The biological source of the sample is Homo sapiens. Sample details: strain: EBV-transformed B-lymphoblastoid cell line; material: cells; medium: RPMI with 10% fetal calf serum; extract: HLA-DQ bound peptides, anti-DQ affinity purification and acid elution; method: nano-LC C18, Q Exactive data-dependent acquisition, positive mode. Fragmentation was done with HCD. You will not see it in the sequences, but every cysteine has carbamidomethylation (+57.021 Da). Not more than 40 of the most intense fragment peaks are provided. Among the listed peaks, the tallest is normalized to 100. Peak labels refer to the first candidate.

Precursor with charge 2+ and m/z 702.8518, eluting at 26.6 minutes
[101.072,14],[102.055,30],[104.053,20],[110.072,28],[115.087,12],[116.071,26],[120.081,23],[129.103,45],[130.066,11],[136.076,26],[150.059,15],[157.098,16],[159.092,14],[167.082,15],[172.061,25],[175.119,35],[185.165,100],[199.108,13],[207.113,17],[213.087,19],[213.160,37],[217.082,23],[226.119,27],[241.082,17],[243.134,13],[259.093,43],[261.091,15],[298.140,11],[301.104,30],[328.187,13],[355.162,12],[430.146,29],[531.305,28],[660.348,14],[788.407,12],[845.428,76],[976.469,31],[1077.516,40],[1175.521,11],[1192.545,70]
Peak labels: Q immonium 101.072, E immonium 102.055, M immonium 104.053, W immonium 159.092, y(1) 175.119, a(2) 185.165, b(2) 213.160, DT internal 217.082, b(3) 328.187, y(4) 531.305, y(5) 660.348, y(6) 788.407, y(7) 845.428, y(8) 976.469, y(9) 1077.516, y(10)-17 1175.521, y(10) 1192.545
ID: IVDTMGQEAWVR
Conf.: confident
Other contenders: n/a
Molecular formula: C61H97N17O19S | Calculated monoisotopic mass: 1403.6867 Da | Cleavages seen: 8 of 11 | Neutral mass: 1403.689 Da | Order not shown by the fragments: I1-V2, A9-V11